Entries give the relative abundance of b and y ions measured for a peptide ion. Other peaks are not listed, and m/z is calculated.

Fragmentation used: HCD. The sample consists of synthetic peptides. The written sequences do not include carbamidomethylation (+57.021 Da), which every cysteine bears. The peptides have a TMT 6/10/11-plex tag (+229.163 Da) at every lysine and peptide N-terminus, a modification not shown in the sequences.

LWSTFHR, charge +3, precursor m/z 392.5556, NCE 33
<pre>
343.254 : 1.000 [b1]
459.246 : 0.860 [y3]
312.178 : 0.820 [y2]
175.119 : 0.740 [y1]
560.294 : 0.420 [y4]
529.334 : 0.370 [b2]
616.366 : 0.350 [b3]
647.326 : 0.230 [y5]
156.593 : 0.200 [y2++]
230.127 : 0.180 [y3++]
717.413 : 0.140 [b4]
280.651 : 0.080 [y4++]
324.167 : 0.040 [y5++]
</pre>

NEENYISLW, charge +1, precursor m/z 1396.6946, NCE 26
<pre>
992.489 : 1.000 [b6]
1192.605 : 0.750 [b8]
879.405 : 0.630 [b5]
1079.521 : 0.600 [b7]
716.341 : 0.200 [b4]
602.298 : 0.160 [b3]
473.256 : 0.070 [b2]
344.213 : 0.030 [b1]
</pre>

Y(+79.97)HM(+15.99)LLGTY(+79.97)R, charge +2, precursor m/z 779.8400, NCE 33
<pre>
576.218 : 1.000 [y4]
175.119 : 0.890 [y1]
473.200 : 0.660 [b1]
689.302 : 0.480 [y5]
610.259 : 0.330 [b2]
983.462 : 0.310 [b5]
802.386 : 0.300 [y6]
870.378 : 0.230 [b4]
418.149 : 0.210 [y2]
519.196 : 0.130 [y3]
1086.480 : 0.130 [y8]
949.421 : 0.100 [y7]
692.784 : 0.080 [b8++]
</pre>